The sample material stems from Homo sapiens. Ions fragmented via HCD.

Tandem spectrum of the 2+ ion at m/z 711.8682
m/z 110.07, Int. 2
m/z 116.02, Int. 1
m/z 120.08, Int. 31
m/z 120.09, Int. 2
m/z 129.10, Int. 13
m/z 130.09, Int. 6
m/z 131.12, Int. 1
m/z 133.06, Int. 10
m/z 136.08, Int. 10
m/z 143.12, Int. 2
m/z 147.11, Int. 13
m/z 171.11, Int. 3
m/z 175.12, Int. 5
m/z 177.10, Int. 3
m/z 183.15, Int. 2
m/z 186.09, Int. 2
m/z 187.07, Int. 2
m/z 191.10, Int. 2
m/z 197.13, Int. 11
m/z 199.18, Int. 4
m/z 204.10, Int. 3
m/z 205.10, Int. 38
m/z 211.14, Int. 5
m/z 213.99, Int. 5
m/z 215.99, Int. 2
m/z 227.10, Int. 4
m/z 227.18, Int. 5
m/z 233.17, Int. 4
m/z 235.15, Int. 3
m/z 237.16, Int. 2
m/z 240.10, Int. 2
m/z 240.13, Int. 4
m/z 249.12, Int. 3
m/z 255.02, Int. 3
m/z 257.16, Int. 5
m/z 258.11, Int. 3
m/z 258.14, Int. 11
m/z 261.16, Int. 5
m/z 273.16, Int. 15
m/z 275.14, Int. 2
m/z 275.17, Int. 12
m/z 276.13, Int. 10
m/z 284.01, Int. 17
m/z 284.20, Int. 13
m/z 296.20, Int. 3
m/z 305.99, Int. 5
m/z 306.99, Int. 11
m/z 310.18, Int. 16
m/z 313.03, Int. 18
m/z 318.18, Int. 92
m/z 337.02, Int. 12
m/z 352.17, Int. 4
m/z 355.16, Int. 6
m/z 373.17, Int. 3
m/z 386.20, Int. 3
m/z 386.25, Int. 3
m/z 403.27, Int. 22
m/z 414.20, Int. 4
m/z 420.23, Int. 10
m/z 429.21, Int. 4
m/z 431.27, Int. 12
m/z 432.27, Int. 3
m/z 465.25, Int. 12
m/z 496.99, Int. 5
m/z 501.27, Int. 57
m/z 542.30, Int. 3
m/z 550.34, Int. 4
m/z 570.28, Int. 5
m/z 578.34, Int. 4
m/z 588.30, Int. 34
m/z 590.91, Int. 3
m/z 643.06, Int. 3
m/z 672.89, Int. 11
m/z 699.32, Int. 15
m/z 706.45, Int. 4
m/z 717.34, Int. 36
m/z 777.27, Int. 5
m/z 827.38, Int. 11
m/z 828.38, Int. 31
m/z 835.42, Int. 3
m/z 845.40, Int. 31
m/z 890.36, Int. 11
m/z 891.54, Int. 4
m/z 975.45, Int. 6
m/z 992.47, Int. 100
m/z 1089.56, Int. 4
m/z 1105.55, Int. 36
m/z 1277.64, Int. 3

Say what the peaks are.
120.08: F immonium, 129.10: y1-H2O, 130.09: y1-NH3, 143.12: internal GL-CO, 147.11: y1, 171.11: internal GL, 177.10: a2, 199.18: internal LL-CO, 205.10: b2, 227.10: internal PE, 227.18: internal LL, 233.17: internal LF-CO, 240.10: internal QE-H2O, 257.16: y2-H2O, 258.11: internal QE, 258.14: y2-NH3, 261.16: internal LF, 275.17: y2, 276.13: internal FQ, 284.20: internal GLL, 318.18: b3, 355.16: internal PEQ, 386.20: y3-H2O, 403.27: a4, 414.20: y7-H2O^2+, 431.27: b4, 501.27: y4, 550.34: a5, 578.34: b5, 588.30: y5, 717.34: y6, 827.38: y7-H2O, 828.38: y7-NH3, 845.40: y7, 975.45: y8-NH3, 992.47: y8, 1105.55: y9

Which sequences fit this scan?
FGLLFQESPEQK
Match confidence: confident, 99%

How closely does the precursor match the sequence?
Compared with the calculated m/z (711.8668), the error amounts to +1.9 ppm.

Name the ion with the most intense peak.
m/z 992.47 = y8; the last 8 residues (FQESPEQK), charge 1+.

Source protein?
Band 4.1-like protein 2 (EPB41L2, O43491), residues 259 to 270.